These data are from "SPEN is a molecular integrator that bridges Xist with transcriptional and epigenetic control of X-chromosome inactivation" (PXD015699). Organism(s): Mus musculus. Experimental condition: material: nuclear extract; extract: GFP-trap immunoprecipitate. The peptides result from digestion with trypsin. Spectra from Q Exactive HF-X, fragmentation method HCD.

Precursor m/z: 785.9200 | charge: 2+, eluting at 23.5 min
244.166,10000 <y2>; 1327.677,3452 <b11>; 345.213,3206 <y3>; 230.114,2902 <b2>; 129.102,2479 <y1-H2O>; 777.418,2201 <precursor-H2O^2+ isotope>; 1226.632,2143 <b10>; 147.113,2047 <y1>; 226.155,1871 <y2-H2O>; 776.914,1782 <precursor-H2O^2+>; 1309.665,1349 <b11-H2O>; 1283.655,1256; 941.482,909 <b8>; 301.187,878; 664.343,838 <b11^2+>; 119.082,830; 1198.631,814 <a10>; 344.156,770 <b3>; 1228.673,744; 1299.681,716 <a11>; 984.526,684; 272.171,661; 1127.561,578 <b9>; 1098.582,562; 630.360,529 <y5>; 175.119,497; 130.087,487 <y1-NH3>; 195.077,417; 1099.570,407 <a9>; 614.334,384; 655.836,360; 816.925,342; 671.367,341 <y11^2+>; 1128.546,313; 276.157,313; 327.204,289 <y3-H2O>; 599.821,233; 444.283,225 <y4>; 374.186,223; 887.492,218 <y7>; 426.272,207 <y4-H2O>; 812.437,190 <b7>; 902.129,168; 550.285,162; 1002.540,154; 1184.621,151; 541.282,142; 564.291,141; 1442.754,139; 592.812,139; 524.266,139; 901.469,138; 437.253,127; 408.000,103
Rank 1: TQNPSRKEWVTPK [99%]
Monoisotopic mass: 1569.8263 Da
Cleavages seen: 9 of 12
Protein: Poly [ADP-ribose] polymerase 1 (Parp1, P11103)
Position in protein: 325-337
Protein's organism: Mus musculus
Measured neutral mass: 1569.825 Da